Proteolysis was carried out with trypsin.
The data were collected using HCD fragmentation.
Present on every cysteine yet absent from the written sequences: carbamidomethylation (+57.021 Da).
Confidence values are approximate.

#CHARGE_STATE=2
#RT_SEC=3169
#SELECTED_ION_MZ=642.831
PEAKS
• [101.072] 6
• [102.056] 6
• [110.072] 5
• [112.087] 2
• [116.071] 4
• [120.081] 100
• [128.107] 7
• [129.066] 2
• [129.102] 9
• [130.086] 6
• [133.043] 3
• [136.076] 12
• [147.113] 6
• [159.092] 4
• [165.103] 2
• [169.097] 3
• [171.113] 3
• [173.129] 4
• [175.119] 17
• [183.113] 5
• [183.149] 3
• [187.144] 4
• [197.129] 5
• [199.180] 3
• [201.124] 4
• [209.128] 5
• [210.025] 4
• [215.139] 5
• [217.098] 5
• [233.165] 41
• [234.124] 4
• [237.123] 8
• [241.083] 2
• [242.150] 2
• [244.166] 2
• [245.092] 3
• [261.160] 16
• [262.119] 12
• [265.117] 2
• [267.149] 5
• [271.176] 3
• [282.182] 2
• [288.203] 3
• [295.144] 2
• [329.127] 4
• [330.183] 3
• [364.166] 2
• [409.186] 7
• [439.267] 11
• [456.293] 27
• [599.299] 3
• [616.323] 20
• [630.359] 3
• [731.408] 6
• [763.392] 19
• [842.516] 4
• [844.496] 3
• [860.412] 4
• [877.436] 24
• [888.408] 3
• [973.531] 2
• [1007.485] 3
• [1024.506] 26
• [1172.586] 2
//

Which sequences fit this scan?
LFFNFCPALR (0.99)

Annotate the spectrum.
Imm-R-NH3 112.087
Imm-F 120.081
Imm-C(cam) 133.043
int(PA) 169.097
y(1) 175.119
a(2) 233.165
int(FN-CO) 234.124
b(2) 261.160
int(FN) 262.119
int(FF-CO) 267.149
y(2)-NH3 271.176
int(PAL) 282.182
y(2) 288.203
int(FF) 295.144
int(CPA) 329.127
int(FFN) 409.186
y(4)-NH3 439.267
y(4) 456.293
y(5)-NH3 599.299
y(5) 616.323
y(6) 763.392
y(7)-NH3 860.412
y(7) 877.436
y(8)-NH3 1007.485
y(8) 1024.506

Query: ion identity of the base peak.
The peak at m/z 120.081 belongs to Imm-F, i.e. the immonium ion of phenylalanine.

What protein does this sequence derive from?
Leucine-rich repeat and IQ domain-containing protein 3 (LRRIQ3, A6PVS8), residues 181 to 190.